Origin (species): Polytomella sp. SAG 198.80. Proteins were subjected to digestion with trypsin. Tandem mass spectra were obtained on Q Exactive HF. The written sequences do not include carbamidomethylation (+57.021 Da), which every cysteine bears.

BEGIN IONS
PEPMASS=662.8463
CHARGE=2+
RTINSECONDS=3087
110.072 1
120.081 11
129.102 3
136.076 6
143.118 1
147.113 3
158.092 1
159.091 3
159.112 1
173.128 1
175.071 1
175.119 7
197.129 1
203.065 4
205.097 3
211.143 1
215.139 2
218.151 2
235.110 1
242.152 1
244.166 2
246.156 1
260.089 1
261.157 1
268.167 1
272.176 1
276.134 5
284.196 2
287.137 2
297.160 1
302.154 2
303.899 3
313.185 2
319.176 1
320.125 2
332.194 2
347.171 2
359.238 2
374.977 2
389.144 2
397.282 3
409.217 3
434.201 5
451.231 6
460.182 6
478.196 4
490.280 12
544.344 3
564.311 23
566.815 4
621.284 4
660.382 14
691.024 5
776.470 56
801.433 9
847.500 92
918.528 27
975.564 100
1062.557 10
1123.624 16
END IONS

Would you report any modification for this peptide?
No.

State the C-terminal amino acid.
Arginine, symbol R.

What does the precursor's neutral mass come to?
1323.678 Da, obtained as 2 × (m/z − 1.00728).

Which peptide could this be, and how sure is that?
1. SDFGAALVIFER, confident

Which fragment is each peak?
| m/z | ion |
|---|---|
| 120.081 | imm(F) |
| 158.092 | y(1)-NH3+ |
| 175.071 | a(2)+ |
| 175.119 | y(1)+ |
| 203.065 | b(2)+ |
| 205.097 | internal FG |
| 261.157 | internal IF |
| 276.134 | internal FGA |
| 284.196 | internal ALV |
| 287.137 | y(2)-NH3+ |
| 313.185 | internal GAAL |
| 320.125 | internal DFG |
| 347.171 | internal FGAA |
| 389.144 | b(4)-H2O+ |
| 397.282 | internal ALVI |
| 434.201 | y(3)-NH3+ |
| 451.231 | y(3)+ |
| 460.182 | b(5)-H2O+ |
| 478.196 | b(5)+ |
| 564.311 | y(4)+ |
| 776.470 | y(6)+ |
| 847.500 | y(7)+ |
| 918.528 | y(8)+ |
| 975.564 | y(9)+ |

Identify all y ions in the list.
y1, y3, y4, y6, y7, y8 and y9.

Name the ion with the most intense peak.
The identity of the m/z 975.564 peak is y(9)+: the last 9 residues (GAALVIFER), charge 1+.